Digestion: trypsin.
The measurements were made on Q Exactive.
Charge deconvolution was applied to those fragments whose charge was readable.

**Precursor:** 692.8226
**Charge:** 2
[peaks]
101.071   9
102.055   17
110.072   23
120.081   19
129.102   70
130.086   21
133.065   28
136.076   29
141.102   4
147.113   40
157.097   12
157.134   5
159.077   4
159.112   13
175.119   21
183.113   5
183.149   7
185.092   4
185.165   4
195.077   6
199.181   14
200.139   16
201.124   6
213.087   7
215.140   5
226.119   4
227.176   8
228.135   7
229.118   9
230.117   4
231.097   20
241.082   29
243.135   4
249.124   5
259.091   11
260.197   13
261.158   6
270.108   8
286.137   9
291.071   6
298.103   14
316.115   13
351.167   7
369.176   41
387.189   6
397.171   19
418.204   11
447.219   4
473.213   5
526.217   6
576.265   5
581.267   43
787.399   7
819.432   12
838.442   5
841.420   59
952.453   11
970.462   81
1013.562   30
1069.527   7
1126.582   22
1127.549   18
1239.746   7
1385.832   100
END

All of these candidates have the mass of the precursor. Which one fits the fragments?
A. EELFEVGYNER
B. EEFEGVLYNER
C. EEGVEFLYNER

Choice C, EEGVEFLYNER.

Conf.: 99%
Fragment assignments: 175.119 y1 +R; 418.204 y3 +NE; 581.267 y4 +Y; 841.420 y6 +FL; 970.462 y7 +E; 1069.527 y8 +V; 259.091 b2 +EE; 316.115 b3 +G; 952.453 y7-H2O; 241.082 b2-H2O; 298.103 b3-H2O; 397.171 b4-H2O; 526.217 b5-H2O; 102.055 a1; 231.097 a2; 286.137 internal-EGV; 120.081 imm(F); 136.076 imm(Y)